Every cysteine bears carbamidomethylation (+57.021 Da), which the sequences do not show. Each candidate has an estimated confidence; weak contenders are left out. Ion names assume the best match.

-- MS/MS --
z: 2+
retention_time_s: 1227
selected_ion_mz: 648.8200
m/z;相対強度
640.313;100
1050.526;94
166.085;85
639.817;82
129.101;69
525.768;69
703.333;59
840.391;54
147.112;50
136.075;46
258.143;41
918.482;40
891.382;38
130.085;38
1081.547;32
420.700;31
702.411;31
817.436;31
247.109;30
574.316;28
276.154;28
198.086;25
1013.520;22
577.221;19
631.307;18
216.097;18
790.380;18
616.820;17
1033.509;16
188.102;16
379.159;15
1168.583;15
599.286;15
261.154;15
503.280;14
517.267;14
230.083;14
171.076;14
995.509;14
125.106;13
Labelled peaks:
* 147.112 = y1 +K
* 276.154 = y2 +E
* 503.280 = y4 +NI
* 574.316 = y5 +A
* 702.411 = y6 +K
* 817.436 = y7 +D
* 918.482 = y8 +T
* 1081.547 = y9 +Y
* 1168.583 = y10 +S
* 216.097 = b2 +QS
* 379.159 = b3 +Y
* 129.101 = y1-H2O
* 130.085 = y1-NH3
* 258.143 = y2-H2O
* 198.086 = b2-H2O
* 577.221 = b5-H2O
* 891.382 = b8-NH3
* 188.102 = a2
* 639.817 = p-H2O^2+
* 640.313 = p-NH3^2+
* 136.075 = immonium Y
Candidate: QSYTDKANIEK
Assignment confidence: firm
Elemental formula: C55H89N15O21 | Calculated mass: 1295.6357 Da | Bond coverage: 9 of 10 | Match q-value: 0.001 | Neutral mass: 1295.625 Da | Order taken from the database: N8-I9

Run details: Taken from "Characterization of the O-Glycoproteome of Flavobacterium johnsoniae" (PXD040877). The origin of the sample is Flavobacterium johnsoniae UW101. Cells fractionated into membrane, soluble and culture fluid; SDS-PAGE, 12 gel bands excised, in-gel trypsin digestion; label-free LC-MS/MS on Orbitrap Fusion Lumos. Experimental condition: strain: UW101; material: soluble fraction; extract: SDS-PAGE gel bands, trypsin digest. Digestion protease: trypsin. MS instrument: Orbitrap Fusion Lumos.